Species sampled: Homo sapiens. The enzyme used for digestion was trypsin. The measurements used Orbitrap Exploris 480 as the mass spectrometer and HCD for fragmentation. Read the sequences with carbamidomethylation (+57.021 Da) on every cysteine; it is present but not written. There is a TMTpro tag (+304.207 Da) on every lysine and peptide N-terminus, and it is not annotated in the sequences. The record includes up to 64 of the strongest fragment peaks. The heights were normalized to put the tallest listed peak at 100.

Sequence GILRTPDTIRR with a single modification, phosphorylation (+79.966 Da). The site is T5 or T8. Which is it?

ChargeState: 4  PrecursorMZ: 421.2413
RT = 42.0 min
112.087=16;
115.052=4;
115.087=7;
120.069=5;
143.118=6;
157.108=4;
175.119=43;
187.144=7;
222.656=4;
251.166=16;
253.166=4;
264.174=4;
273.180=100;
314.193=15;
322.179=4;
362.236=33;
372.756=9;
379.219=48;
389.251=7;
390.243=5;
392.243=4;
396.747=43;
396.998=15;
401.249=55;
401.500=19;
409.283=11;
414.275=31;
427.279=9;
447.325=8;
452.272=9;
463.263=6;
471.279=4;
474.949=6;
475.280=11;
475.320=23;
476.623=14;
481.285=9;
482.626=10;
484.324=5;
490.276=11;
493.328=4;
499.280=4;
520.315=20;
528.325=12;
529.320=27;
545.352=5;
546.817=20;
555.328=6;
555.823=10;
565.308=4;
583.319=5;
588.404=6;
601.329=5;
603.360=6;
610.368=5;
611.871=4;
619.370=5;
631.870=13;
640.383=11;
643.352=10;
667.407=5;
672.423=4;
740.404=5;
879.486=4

y(4)²⁺ at 273.180, y(6)²⁺ at 379.219 and b(5)²⁺ at 463.263: consistent with T5, not with T8. T5 bears the modification, and the peptide is GILRT(ph)PDTIRR.

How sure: 99%
Annotation: y(4)²⁺ 273.180; y(6)²⁺ 379.219; y(1) 175.119; p-H3PO4⁴⁺ 396.747; b(1) 362.236; b(5)-H3PO4²⁺ 414.275; b(2) 475.320; b(7)-H3PO4²⁺ 520.315; Imm-R-NH3 112.087; p-H3PO4⁴⁺ isotope 396.998; y(2)-NH3 314.193; y(4)-NH3 528.325; y(5)-NH3 643.352; y(3)-NH3 427.279; b(4)²⁺ 372.756; a(2) 447.325; b(3) 588.404; y(9)-H3PO4²⁺ 555.328; b(5)²⁺ 463.263; PDTIR internal 583.319; y(4) 545.352; y(6)-NH3 740.404; y(3)²⁺ 222.656; y(10)-H3PO4²⁺ 611.871; y(4)-H2O²⁺ 264.174; y(1)-H2O 157.108; y(5)-NH3²⁺ 322.179